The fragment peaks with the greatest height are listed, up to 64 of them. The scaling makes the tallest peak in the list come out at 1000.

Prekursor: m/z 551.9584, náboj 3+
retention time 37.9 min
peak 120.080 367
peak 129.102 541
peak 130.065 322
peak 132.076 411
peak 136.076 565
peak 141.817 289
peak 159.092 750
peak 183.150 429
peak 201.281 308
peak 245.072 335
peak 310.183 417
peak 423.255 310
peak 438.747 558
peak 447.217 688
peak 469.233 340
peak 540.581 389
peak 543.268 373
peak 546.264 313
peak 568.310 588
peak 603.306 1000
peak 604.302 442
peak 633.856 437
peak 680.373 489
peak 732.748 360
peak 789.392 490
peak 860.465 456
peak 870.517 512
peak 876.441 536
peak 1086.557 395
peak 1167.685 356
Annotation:
- y1-H2O+, 129.10
- immonium W, 159.09
- y5+, 447.22
- b4+, 469.23
- b5+, 568.31
- y7+, 603.31
- internal PVPLSW, 680.37
- y8+, 789.39
- y11+, 1086.56
ID: KENPVPLSWGVGEGGK [fairly high]
Modified residues: none; Monoisotopic mass: 1652.8522 Da; Precursor mass error: +0.7 ppm; Explained intensity: 38%; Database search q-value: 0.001; Protein match: Malate dehydrogenase (CELE_VF13D12L.3, G5EDW8); Protein positions: 237-252; Organism: Caenorhabditis elegans; Stretches of unproven order: K1-P4, P6-S8, G10-V11, G12-K16

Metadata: Organism(s): Caenorhabditis elegans. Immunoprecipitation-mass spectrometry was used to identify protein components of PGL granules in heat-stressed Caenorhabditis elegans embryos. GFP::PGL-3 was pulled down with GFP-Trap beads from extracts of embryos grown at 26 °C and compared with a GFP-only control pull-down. Experimental condition: material: embryos; treatment: heat stress (26 °C); extract: GFP-Trap immunoprecipitation. Proteins were cut into peptides with trypsin. MS/MS on Orbitrap Exploris 480, fragmentation by HCD.